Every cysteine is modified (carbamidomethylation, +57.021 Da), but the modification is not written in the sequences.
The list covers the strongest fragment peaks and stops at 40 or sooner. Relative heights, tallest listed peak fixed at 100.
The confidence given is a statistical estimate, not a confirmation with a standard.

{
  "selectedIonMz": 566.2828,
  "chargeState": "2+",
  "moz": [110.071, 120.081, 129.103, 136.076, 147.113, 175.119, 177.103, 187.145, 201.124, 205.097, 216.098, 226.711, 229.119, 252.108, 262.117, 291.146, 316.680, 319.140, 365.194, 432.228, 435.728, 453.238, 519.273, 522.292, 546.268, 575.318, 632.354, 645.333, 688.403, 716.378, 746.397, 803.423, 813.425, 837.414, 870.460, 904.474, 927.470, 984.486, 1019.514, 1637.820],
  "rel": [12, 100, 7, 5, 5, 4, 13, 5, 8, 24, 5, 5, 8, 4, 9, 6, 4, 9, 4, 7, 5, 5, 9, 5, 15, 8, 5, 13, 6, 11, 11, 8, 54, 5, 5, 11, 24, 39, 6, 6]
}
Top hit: FGGGPAVNHLY, probability 99%
Modifications: none | Precursor error: +0.1 ppm | Intensity explained: 75% | Bond coverage: 9 of 10 | Protein: Ubiquitin carboxyl-terminal hydrolase 20 (USP20, Q9Y2K6) | Residues: 768-778 | Species: Homo sapiens | Residues whose order the peaks leave open: L10-Y11
Peak identities: imm(F) at 120.081; y7 at 813.425; y10 at 984.486; b2 at 205.097; y9 at 927.470; y4 at 546.268; a2 at 177.103; y5 at 645.333; imm(H) at 110.071; y6 at 716.378; b4 at 319.140; b3 at 262.117; y3 at 432.228; a4 at 291.146; imm(Y) at 136.076; y8 at 870.460; b9 at 837.414; int. PAVNHL at 632.354; y8 2+ at 435.728; int. NHL at 365.194; int. NH at 252.108

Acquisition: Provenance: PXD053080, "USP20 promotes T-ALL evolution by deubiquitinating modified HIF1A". Sample: Homo sapiens. Conditions of this sample: material: cell lysate immunoprecipitate; genotype: USP20-Flag overexpression; treatment: anti-Flag (USP20-Flag) pull-down. Proteins were proteolysed with trypsin. Instrument of acquisition: Orbitrap Exploris 480. Fragment m/z values are singly charged equivalents where a charge could be assigned, and as recorded otherwise.